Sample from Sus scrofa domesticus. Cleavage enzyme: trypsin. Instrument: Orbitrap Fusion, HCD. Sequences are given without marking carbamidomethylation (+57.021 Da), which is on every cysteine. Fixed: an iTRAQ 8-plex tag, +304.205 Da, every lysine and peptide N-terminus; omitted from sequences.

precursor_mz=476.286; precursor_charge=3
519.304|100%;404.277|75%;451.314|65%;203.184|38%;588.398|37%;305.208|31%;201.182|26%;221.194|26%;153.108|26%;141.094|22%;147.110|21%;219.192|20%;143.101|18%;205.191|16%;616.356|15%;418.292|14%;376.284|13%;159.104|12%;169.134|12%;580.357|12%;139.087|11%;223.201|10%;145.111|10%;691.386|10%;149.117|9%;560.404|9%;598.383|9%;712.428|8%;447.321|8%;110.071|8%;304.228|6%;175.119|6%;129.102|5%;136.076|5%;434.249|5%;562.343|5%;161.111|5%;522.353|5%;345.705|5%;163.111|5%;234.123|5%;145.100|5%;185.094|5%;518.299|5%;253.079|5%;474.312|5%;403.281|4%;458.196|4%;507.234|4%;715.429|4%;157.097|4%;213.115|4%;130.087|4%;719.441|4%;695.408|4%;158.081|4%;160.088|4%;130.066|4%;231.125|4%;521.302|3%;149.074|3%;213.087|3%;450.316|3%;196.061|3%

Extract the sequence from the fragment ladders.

From precursor m/z 476.286 and charge 3+, the neutral mass comes to 1425.836 Da.

y ions in order from the C-terminus, measured from water plus a proton (19.018):
y1 451.314: +432.296 = K(+304.21)
y2 598.383: +147.069 = F
y3 712.428: +114.045 = N
From: last y ion; to: whole peptide (MH+); difference: 714.42 = a stretch of undetermined residues

b ions read from the N-terminal end; the starting point is a proton (1.007):
b1 404.277: +403.270 = V with the terminal +304.21
b2 519.304: +115.027 = D
b3 616.356: +97.052 = P
b4 715.429: +99.073 = V
Beyond the last b ion, up to the whole peptide (MH+, less water): 693.40 = a stretch of undetermined residues

VDPVNFK matches; calculated mass 1425.844 Da.

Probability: 0.99
Interpreted peaks: 305.208 = intact tag; 376.284 = a1; 404.277 = b1; 451.314 = y1; 519.304 = b2; 598.383 = y2; 616.356 = b3; 695.408 = y3-NH3; 712.428 = y3; 715.429 = b4